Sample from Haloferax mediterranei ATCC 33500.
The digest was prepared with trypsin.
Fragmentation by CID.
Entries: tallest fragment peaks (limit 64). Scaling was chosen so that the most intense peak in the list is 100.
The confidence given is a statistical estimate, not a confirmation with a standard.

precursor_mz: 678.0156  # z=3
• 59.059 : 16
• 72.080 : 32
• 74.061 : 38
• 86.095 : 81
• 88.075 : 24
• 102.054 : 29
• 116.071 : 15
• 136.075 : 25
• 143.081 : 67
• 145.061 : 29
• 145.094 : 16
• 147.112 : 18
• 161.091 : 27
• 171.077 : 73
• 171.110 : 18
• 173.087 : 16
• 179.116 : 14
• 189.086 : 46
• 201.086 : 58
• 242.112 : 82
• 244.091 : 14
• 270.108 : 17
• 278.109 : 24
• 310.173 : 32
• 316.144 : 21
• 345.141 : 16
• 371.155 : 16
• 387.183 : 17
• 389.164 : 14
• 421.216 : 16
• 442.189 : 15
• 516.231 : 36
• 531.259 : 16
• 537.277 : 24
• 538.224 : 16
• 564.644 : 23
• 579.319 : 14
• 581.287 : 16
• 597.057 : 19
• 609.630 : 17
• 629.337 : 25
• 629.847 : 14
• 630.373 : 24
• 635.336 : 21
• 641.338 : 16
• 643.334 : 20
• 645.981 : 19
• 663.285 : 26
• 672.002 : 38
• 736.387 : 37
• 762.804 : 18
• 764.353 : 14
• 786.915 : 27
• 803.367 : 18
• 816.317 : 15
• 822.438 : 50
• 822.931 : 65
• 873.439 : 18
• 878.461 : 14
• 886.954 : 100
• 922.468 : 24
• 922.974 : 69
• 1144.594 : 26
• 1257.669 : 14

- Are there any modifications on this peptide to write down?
  Nope.

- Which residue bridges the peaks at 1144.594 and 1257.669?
  With a residue mass of 113.084, leucine or isoleucine (L/I) matches the gap of 113.075.

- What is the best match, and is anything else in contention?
  STAEATDVIASLTHPVEYK, probability 99%

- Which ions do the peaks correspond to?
  y1: 147.11
y1²⁺: 74.06
y2: 310.17
y5: 635.34
y7: 873.44
y9²⁺: 537.28
y10: 1144.59
y11: 1257.67
y11²⁺: 629.34
y13²⁺: 736.39
y14²⁺: 786.92
y15²⁺: 822.44
y16²⁺: 886.95
y17²⁺: 922.47
b2: 189.09
b4: 389.16
b2-H2O: 171.08
b3-H2O: 242.11
b4-H2O: 371.16
b5-H2O: 442.19
a2: 161.09
parent-H2O³⁺: 672.00
int AE: 201.09
int ATDV: 387.18
V immonium: 72.08
L/I immonium: 86.10
E immonium: 102.05
Y immonium: 136.08